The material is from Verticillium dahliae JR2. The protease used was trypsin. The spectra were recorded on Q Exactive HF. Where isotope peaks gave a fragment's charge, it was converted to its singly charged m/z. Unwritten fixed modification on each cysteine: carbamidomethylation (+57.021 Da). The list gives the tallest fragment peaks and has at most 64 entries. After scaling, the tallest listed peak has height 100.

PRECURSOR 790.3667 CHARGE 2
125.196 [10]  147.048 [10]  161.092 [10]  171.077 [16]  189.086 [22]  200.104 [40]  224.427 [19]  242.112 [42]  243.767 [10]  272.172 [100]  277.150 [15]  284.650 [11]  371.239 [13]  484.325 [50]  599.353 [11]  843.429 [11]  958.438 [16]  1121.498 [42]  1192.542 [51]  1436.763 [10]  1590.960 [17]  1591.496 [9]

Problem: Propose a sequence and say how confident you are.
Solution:
  TSAQAYDEDDLVPR [0.99]

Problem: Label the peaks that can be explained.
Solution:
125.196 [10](unknown)  147.048 [10](unknown)  161.092 [10](a2)  171.077 [16](b2-18)  189.086 [22](b2)  200.104 [40](internal AQ)  224.427 [19](unknown)  242.112 [42](b3-18)  243.767 [10](unknown)  272.172 [100](y2)  277.150 [15](unknown)  284.650 [11](unknown)  371.239 [13](y3)  484.325 [50](y4)  599.353 [11](y5)  843.429 [11](y7)  958.438 [16](y8)  1121.498 [42](y9)  1192.542 [51](y10)  1436.763 [10](unknown)  1590.960 [17](unknown)  1591.496 [9](unknown)

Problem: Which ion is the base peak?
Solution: The ion observed at m/z 272.172 is y2. It represents the last 2 residues (PR), charge 1+.

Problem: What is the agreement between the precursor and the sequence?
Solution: Theory gives m/z 790.3654; the error is then +1.7 ppm.

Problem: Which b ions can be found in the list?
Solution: b2.